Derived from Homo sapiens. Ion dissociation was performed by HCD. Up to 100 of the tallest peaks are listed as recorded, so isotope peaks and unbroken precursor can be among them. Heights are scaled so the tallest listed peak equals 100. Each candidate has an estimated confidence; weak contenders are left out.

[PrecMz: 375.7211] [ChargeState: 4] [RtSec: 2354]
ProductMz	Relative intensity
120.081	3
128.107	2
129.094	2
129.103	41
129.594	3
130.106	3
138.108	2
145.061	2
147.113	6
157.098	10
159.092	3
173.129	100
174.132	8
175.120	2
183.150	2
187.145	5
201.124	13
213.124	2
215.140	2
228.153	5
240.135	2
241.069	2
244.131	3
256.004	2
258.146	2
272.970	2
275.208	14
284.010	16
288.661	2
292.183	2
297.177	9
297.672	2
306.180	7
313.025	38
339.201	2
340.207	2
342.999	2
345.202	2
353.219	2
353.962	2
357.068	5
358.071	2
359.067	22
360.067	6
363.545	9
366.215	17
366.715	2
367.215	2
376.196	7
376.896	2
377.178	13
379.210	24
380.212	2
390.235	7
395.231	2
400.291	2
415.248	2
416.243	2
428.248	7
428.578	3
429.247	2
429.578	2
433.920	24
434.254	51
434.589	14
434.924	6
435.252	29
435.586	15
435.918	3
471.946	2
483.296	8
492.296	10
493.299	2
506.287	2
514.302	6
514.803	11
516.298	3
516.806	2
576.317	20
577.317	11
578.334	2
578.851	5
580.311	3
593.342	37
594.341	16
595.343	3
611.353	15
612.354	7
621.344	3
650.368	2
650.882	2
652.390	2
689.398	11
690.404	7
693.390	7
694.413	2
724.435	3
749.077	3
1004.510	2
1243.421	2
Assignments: 147.11 [y1], 275.21 [y2], 138.11 [y2++], 390.24 [y3], 576.32 [y4], 288.66 [y4++], 689.40 [y5], 345.20 [y5++], 514.30 [y8++], 433.92 [y11+++], 353.96 [y12++++], 201.12 [b2], 258.15 [b3], 129.10 [y1-H2O], 129.59 [y2-NH3++], 240.14 [b3-H2O], 173.13 [a2], 339.20 [internal PLQ], 159.09 [Imm-W], 130.11 [y1-H2O isotope], 174.13 [a2 isotope], 577.32 [y4 isotope], 690.40 [y5 isotope]
Peptide: SIGSKPLQIWDKK - 0.99
Molecular formula: C69H114N18O19
Monoisotopic mass: 1498.8508 Da
Mass error: +3.0 ppm
Explained intensity: 35%
Cleavages seen: 9 of 12
Protein: Cilia- and flagella-associated protein 20 (CFAP20, Q9Y6A4)
Protein positions: 16-28
Protein's organism: Homo sapiens
Neutral mass: 1498.855 Da